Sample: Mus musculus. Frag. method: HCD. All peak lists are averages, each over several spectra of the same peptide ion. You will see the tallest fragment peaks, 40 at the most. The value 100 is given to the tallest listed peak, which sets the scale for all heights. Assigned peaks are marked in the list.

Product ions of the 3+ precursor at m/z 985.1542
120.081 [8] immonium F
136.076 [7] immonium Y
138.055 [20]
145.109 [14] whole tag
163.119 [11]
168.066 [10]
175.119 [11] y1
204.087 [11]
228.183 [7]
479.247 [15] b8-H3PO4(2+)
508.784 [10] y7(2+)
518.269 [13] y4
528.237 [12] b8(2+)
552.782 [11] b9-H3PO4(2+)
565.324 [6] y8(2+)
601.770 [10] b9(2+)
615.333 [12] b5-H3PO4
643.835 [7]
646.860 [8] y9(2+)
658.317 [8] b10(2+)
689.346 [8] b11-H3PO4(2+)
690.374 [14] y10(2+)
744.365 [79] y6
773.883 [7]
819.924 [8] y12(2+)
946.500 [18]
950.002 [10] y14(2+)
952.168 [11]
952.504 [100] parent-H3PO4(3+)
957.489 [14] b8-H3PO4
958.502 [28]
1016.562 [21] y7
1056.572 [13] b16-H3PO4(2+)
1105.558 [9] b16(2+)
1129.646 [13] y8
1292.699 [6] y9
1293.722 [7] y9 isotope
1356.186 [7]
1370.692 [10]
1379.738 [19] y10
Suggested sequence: [iTRAQ4plex]-ASRSS[Phospho]VQDFIC[Carbamidomethyl]VSYLK[iTRAQ4plex]PEQQSR - low / [iTRAQ4plex]-ASRS[Phospho]SVQDFIC[Carbamidomethyl]VSYLK[iTRAQ4plex]PEQQSR - very low / [iTRAQ4plex]-AS[Phospho]RSSVQDFIC[Carbamidomethyl]VSYLK[iTRAQ4plex]PEQQSR - very low
Protein: Ras and Rab interactor 3 (Rin3, P59729); Position in protein: 868-889; Organism: Mus musculus